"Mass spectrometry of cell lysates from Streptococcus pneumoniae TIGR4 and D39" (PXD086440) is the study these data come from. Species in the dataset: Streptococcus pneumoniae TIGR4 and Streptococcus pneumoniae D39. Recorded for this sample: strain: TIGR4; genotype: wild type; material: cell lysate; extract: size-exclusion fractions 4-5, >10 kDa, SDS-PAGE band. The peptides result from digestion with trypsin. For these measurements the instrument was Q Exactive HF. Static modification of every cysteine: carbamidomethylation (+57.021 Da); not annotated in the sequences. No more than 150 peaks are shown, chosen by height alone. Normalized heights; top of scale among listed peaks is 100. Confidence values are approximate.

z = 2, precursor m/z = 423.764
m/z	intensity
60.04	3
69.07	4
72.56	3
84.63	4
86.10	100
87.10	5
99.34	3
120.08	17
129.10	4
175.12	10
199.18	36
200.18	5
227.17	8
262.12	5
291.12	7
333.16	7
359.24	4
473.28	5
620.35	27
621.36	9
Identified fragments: 86.10 = Imm-L/I | 87.10 = Imm-L/I M+1 | 120.08 = Imm-F | 175.12 = y(1)+ | 199.18 = a(2)+ | 200.18 = a(2)+ M+1 | 227.17 = b(2)+ | 262.12 = internal-FN | 359.24 = y(3)+ | 473.28 = y(4)+ | 620.35 = y(5)+ | 621.36 = y(5)+ M+1
Possible sequences:
1. ILFNAIR (0.95)
Modified residues: none
Protein: Ribonuclease J (rnj, A0A0H2ZMS9)
Position in protein: 508-514
Precursor neutral mass: 845.513 Da
Order not shown by the fragments: A5-I6